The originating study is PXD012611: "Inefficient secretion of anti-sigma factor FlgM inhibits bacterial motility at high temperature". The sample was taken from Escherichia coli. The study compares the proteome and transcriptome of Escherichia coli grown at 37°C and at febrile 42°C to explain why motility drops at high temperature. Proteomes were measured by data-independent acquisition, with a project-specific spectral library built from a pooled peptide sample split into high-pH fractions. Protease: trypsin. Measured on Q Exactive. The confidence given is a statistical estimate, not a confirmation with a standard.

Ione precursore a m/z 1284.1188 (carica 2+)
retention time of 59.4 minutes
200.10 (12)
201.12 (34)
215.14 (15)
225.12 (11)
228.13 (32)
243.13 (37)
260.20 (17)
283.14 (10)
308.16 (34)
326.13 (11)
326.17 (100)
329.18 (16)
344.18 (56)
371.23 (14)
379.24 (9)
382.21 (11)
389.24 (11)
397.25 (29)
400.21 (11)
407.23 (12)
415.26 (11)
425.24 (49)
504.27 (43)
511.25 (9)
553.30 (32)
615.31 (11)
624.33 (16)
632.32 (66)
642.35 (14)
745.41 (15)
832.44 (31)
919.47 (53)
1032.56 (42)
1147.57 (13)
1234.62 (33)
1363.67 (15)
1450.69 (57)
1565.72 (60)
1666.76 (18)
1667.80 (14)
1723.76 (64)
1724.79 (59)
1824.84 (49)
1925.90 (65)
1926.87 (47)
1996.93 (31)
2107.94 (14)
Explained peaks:
  260.20 y_2 +IK
  389.24 y_3 +E
  504.27 y_4 +D
  632.32 y_5 +Q
  745.41 y_6 +I
  832.44 y_7 +S
  919.47 y_8 +S
  1032.56 y_9 +L
  1147.57 y_10 +D
  1234.62 y_11 +S
  1363.67 y_12 +E
  1450.69 y_13 +S
  1565.72 y_14 +N[Deamidated]
  1666.76 y_15 +T
  1723.76 y_16 +G
  1824.84 y_17 +T
  1925.90 y_18 +T
  1996.93 y_19 +A
  243.13 b_2 +EL
  344.18 b_3 +T
  642.35 b_6 +VQA
  371.23 y_3-H2O
  2107.94 y_20-NH3
  225.12 b_2-H2O
  326.17 b_3-H2O
  425.24 b_4-H2O
  553.30 b_5-H2O
  624.33 b_6-H2O
  215.14 a_2
  200.10 internal QA
  201.12 internal TV
  228.13 internal VQ
  329.18 internal TVQ
Leading candidate: ELTVQATTGTN[Deamidated]SESDLSSIQDEIK
Probability correct: 0.99
Lower-ranked matches: none found
Modifications: deamidation on N11
Calculated mass: 2566.2134 Da
Mass error: +3.8 ppm
Backbone bonds with an ion: 20 of 23
Protein: Flagellin (fliC, P04949)
Position in protein: 94-117
Protein's organism: Escherichia coli
Measured neutral mass: 2566.223 Da